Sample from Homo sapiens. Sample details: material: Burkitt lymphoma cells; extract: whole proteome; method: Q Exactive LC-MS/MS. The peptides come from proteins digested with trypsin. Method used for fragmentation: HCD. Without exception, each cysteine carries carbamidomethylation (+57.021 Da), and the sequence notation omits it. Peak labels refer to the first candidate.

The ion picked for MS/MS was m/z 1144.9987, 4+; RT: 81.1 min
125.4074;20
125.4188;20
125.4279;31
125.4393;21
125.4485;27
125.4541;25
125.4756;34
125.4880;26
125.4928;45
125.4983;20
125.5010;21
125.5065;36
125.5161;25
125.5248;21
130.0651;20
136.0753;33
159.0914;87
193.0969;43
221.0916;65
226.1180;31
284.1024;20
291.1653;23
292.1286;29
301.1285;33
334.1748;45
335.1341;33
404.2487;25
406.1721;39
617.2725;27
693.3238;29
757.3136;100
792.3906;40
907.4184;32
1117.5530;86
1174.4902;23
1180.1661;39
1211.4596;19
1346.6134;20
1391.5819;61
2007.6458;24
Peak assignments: y3+ +GSK (291.17); y4+ +I (404.25); y6+ +CE (693.32); y7+ +V (792.39); y8+ +D (907.42); y10+ +PI (1117.55); y12+ +ND (1346.61); y25++ (1391.58); y31+++ (1180.17); b2+ +GY (221.09); b3+ +I (334.17); b5-NH3+ (617.27); a2+ (193.10); internal PQ (226.12); internal YGA (292.13); internal WN (301.13); internal NYG (335.13); internal NYGA (406.17); internal PQTWED (757.31); Imm-Y (136.08); Imm-W (159.09)
Candidates, best first:
1. GYIWNYGAIPQTWEDPGHNDKHTGCCGDNDPIDVCEIGSK with an M+1 precursor, fairly confident, 90%
Modified residues: only the fixed ones; Molecular formula: C196H283N55O67S3; Calculated mass: 4574.9590 Da; Explained intensity: 66%; Protein: Inorganic pyrophosphatase (PPA1, Q15181); Location: 89-128; Taxon: Homo sapiens; Neutral mass: 4575.966 Da (M+1 peak)